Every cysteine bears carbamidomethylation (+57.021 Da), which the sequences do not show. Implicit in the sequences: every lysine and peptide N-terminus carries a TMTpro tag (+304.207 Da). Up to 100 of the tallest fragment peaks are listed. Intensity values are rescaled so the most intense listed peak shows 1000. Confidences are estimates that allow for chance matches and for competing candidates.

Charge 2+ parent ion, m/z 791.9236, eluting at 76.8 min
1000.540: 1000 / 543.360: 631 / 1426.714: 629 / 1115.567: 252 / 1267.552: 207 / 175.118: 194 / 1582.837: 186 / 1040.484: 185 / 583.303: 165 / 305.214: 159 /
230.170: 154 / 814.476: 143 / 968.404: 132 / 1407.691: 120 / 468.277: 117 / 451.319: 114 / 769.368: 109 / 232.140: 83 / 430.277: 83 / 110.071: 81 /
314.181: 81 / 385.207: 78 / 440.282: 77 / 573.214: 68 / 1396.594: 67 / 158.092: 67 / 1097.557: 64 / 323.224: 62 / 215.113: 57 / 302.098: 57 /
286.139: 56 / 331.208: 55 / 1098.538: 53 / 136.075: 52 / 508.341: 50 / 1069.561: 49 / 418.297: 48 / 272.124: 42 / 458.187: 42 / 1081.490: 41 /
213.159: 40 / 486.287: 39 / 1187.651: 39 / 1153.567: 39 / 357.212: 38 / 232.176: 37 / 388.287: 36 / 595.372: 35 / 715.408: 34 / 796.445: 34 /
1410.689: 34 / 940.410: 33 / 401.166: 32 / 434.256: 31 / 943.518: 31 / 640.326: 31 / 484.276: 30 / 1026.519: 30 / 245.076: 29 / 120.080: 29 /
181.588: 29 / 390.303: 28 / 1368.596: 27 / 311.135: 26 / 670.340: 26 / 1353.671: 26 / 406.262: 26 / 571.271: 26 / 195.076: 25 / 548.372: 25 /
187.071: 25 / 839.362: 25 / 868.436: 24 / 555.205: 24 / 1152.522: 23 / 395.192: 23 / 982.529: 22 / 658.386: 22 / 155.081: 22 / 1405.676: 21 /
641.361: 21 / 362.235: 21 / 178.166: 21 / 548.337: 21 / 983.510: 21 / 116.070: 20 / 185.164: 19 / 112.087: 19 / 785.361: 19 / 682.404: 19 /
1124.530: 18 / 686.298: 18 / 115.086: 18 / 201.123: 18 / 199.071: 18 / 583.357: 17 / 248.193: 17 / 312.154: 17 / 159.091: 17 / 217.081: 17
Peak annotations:
175.12 → y1 +R
232.14 → y2 +G
331.21 → y3 +V
430.28 → y4 +V
543.36 → y5 +I
658.39 → y6 +D
715.41 → y7 +G
814.48 → y8 +V
943.52 → y9 +E
1000.54 → y10 +G
1115.57 → y11 +N[+0.9840]
468.28 → b1 +Y
583.30 → b2 +N[+0.9840]
640.33 → b3 +G
769.37 → b4 +E
868.44 → b5 +V
1040.48 → b7 +GD
1153.57 → b8 +I
158.09 → y1-NH3
215.11 → y2-NH3
314.18 → y3-NH3
641.36 → y6-NH3
982.53 → y10-H2O
983.51 → y10-NH3
1097.56 → y11-H2O
1098.54 → y11-NH3
440.28 → a1
1582.84 → precursor
185.16 → IV-CO internal
187.07 → GE internal
213.16 → IV internal
272.12 → VGD internal
286.14 → GEV internal
302.10 → N[+0.9840]GE internal
385.21 → VGDI internal
401.17 → N[+0.9840]GEV internal
112.09 → imm(R-NH3)
136.08 → imm(Y)
305.21 → whole tag
First choice: YN[+0.9840]GEVGDIVVGR
Est. probability: 99%
Elemental formula: C63[13C]7H112N16[15N]2O23
Theoretical neutral mass: 1581.8323 Da
Precursor mass error: +0.2 ppm
Bonds covered: 11 of 11
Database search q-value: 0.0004
Taxon: Mus musculus
Residues the ladder does not order: none

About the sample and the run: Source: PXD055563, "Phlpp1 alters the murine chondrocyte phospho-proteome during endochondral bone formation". Sample origin: Mus musculus. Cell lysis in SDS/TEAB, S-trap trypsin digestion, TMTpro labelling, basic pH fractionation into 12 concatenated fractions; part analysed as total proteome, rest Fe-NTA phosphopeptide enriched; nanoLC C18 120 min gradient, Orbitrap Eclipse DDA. Recorded for this sample: material: chondrocytes; extract: total protein (unenriched); fraction: 04. Protein digestion was performed with trypsin.